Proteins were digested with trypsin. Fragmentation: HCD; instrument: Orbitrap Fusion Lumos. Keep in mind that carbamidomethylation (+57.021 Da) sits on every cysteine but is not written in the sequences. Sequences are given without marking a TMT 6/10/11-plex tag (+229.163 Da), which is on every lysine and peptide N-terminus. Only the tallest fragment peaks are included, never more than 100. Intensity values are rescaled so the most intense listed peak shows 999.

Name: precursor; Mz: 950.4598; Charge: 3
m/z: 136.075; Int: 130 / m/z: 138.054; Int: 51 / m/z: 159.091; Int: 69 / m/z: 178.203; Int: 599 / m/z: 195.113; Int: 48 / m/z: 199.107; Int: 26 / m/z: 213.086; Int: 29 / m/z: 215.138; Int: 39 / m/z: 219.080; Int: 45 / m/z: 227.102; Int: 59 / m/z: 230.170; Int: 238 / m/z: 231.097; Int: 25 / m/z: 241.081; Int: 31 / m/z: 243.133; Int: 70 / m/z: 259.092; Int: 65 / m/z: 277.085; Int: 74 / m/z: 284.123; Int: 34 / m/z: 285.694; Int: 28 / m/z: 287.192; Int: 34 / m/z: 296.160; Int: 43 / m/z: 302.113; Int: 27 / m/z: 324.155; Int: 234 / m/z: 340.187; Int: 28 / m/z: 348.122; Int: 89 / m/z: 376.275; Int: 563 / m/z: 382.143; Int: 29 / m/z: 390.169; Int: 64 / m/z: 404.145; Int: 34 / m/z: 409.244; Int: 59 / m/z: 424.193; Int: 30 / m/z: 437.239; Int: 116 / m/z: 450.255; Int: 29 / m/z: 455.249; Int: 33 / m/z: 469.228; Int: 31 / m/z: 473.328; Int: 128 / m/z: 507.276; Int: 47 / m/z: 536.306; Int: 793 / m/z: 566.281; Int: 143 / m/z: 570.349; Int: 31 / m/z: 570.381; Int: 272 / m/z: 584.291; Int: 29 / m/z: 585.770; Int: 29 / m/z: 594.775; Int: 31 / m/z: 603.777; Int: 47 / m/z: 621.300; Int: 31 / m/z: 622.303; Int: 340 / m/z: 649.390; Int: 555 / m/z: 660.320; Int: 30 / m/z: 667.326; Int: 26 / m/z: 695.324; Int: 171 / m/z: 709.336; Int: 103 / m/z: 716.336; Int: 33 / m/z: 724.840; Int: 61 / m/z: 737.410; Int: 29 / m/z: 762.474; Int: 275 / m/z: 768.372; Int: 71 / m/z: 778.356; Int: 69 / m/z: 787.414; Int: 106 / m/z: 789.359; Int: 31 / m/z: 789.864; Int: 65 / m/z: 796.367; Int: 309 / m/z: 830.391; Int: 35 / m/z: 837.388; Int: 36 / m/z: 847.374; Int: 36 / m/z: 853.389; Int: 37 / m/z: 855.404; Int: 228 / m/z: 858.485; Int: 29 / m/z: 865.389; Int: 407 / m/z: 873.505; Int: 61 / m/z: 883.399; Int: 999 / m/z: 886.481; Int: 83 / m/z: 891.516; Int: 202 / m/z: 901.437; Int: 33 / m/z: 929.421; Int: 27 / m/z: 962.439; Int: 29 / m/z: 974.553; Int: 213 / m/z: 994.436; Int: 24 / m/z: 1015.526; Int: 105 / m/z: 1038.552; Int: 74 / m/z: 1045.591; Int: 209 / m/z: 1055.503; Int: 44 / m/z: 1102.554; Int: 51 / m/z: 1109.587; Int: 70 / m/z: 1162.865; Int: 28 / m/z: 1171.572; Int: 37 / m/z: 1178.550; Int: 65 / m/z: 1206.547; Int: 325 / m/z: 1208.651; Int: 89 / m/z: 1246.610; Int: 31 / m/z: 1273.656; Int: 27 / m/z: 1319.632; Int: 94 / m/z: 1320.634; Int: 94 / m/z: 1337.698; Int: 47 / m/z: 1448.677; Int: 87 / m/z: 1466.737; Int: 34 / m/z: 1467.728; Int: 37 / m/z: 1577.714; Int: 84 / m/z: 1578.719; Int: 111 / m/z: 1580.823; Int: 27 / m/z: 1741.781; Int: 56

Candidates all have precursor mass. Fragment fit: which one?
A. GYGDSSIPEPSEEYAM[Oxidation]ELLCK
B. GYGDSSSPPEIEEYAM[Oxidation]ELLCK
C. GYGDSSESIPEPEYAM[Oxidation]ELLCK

Pick B, GYGDSSSPPEIEEYAM[Oxidation]ELLCK.

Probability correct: 0.99
Peak assignments:
| m/z | ion |
|---|---|
| 136.08 | imm Y |
| 195.11 | internal PP |
| 199.11 | internal PE-CO |
| 215.14 | internal EI-CO |
| 219.08 | internal AM[Oxidation] |
| 227.10 | internal PE |
| 230.17 | tag ion |
| 231.10 | internal EE-CO |
| 241.08 | internal EE-H2O |
| 243.13 | internal EI |
| 259.09 | internal EE |
| 277.09 | internal M[Oxidation]E |
| 287.19 | b1 |
| 324.16 | internal PPE |
| 340.19 | internal PEI |
| 348.12 | internal AM[Oxidation]E |
| 376.28 | y1 |
| 382.14 | internal YAM[Oxidation] |
| 390.17 | internal M[Oxidation]EL |
| 437.24 | internal PPEI |
| 450.26 | b2 |
| 469.23 | internal PEIE |
| 507.28 | b3 |
| 536.31 | y2 |
| 566.28 | internal PPEIE |
| 622.30 | b4 |
| 649.39 | y3 |
| 695.32 | internal PPEIEE |
| 709.34 | b5 |
| 762.47 | y4 |
| 768.37 | a6 |
| 778.36 | b6-H2O |
| 796.37 | b6 |
| 855.40 | a7 |
| 865.39 | b7-H2O |
| 873.51 | y5-H2O |
| 883.40 | b7 |
| 891.52 | y5 |
| 962.44 | b8-H2O |
| 974.55 | y6-CH4SO |
| 1038.55 | y6 |
| 1045.59 | y7-CH4SO |
| 1109.59 | y7 |
| 1178.55 | a10 |
| 1206.55 | b10 |
| 1208.65 | y8-CH4SO |
| 1319.63 | b11 |
| 1320.63 | b11 isotope |
| 1337.70 | y9-CH4SO |
| 1448.68 | b12 |
| 1466.74 | y10-CH4SO |
| 1467.73 | y10-CH4SO isotope |
| 1577.71 | b13 |
| 1578.72 | b13 isotope |